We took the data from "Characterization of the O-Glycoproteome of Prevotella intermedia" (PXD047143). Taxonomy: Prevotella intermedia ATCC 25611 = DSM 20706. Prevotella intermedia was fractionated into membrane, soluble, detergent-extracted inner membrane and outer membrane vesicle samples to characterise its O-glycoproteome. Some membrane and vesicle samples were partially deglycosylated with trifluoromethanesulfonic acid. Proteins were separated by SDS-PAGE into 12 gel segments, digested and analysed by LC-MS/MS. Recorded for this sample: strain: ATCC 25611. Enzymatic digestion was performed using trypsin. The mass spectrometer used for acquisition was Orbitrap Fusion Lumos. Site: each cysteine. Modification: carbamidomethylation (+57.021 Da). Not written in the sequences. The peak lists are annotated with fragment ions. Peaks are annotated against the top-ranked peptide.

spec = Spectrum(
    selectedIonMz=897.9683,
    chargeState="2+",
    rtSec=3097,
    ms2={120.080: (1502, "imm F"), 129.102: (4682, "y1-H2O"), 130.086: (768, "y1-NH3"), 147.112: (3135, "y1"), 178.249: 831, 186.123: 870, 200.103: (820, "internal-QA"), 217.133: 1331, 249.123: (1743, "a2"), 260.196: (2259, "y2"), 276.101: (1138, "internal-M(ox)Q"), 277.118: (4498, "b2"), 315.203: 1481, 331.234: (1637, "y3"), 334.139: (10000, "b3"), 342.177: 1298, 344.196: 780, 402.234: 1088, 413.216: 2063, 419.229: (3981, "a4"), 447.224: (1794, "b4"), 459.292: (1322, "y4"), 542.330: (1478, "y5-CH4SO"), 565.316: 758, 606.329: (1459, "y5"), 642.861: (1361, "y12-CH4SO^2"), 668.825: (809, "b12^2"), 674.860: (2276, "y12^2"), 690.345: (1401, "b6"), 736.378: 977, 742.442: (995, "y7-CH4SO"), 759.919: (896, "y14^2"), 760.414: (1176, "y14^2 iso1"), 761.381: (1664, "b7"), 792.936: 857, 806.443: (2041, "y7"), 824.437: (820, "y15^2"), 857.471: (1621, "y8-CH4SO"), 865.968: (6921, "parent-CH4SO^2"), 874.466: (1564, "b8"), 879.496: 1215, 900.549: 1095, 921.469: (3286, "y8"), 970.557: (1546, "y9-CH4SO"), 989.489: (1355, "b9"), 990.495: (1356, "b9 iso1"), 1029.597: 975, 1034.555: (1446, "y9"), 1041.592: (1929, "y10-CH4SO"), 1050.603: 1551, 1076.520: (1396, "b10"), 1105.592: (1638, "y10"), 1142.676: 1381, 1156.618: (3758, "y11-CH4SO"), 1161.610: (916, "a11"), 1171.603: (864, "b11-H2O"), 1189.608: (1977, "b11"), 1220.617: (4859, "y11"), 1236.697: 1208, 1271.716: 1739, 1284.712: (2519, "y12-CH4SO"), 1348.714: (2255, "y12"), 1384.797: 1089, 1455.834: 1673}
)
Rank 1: FEGIKDALDSIM(ox)QAIK - almost certain, 99%
Formula: C79H131N19O26S
Calculated monoisotopic mass: 1793.9233 Da
Explained intensity: 80%
Bond coverage: 15 of 15
Protein: Enolase (eno, A0A2A6EF08)
Residues: 211-226
Species: Prevotella intermedia
Observed mass: 1793.922 Da
Order taken from the database: none